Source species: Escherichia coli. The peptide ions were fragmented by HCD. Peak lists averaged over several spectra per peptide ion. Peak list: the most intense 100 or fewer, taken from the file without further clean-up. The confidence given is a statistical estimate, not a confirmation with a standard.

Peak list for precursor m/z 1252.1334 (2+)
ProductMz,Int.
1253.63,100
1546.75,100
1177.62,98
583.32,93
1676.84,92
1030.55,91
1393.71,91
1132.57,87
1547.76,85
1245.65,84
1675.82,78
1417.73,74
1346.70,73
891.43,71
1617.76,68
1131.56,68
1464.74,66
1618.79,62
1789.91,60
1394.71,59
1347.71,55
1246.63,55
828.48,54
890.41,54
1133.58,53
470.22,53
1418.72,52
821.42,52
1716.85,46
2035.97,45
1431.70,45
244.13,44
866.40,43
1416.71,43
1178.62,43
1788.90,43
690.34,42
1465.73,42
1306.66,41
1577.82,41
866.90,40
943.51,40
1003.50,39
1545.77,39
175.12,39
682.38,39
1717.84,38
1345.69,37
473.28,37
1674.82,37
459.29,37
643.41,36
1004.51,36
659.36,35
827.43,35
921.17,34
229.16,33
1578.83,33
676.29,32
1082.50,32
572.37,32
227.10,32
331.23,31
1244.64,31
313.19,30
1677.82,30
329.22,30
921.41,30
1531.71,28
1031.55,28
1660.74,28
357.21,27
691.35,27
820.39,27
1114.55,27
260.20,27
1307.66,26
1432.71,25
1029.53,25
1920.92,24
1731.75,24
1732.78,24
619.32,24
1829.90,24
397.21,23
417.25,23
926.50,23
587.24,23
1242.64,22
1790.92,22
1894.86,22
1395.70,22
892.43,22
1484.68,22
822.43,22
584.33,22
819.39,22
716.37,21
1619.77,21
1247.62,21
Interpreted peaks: 175.12: y1 | 417.25: y3 | 619.32: y5 | 690.34: y6 | 819.39: y7 | 890.41: y8 | 1003.50: y9 | 1131.56: y10 | 1244.64: y11 | 1345.69: y12 | 1416.71: y13 | 1545.77: y14 | 1674.82: y15 | 357.21: b4 | 716.37: b7 | 1114.55: y10-NH3 | 329.22: a4 | 691.35: y6 iso1 | 1004.51: y9 iso1 | 1132.57: y10 iso1 | 1133.58: y10 iso2 | 1417.73: y13 iso1 | 1418.72: y13 iso2
Top hit: LSGVLDMLEEATIQIAEASDELR
ID confidence: firm, 99%
Other contenders: n/a
Elemental formula: C106H179N27O40S | Intensity explained: 22% | Source protein: DNA repair protein RecN (recN, P05824) | Position in protein: 263-285 | Residues whose order the peaks leave open: L1-V4, L5-M7, S19-D20, E21-L22